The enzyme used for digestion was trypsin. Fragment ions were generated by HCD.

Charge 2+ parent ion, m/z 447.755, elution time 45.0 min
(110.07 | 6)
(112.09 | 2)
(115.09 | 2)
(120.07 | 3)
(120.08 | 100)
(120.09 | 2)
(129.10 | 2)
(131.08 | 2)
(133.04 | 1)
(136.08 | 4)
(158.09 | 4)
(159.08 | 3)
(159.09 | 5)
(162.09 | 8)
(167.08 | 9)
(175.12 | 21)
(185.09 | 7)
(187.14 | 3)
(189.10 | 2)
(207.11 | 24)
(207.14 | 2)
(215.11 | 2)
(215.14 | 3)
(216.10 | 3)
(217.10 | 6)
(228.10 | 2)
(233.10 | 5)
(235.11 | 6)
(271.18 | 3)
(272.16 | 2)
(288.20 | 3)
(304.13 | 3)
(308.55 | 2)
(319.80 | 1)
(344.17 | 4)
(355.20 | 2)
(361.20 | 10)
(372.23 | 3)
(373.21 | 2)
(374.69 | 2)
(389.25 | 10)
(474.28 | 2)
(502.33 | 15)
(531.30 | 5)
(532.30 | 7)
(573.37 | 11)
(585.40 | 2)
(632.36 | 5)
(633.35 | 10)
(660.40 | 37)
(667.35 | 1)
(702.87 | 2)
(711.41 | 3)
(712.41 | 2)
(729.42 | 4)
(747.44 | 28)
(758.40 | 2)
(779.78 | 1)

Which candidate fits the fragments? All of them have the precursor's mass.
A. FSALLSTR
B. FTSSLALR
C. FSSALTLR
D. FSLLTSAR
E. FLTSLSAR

C, i.e. FSSALTLR. Matched b and y ions by option: 5 for A, 3 for B, 8 for C, 4 for D and 2 for E.

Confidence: 99%
What each peak is: imm. F at 120.08, y(6) at 660.40, y(7) at 747.44, a(2) at 207.11, y(1) at 175.12, y(4) at 502.33, y(5) at 573.37, y(3) at 389.25, b(2) at 235.11, b(2)-18 at 217.10, y(7)-18 at 729.42, y(1)-17 at 158.09, y(3)-17 at 372.23, int. LT at 215.14, y(2) at 288.20, int. LT-28 at 187.14, b(3)-18 at 304.13, y(2)-17 at 271.18, int. SA at 159.08, int. SALT at 373.21, imm. R-17 at 112.09, int. SA-28 at 131.08, int. SAL at 272.16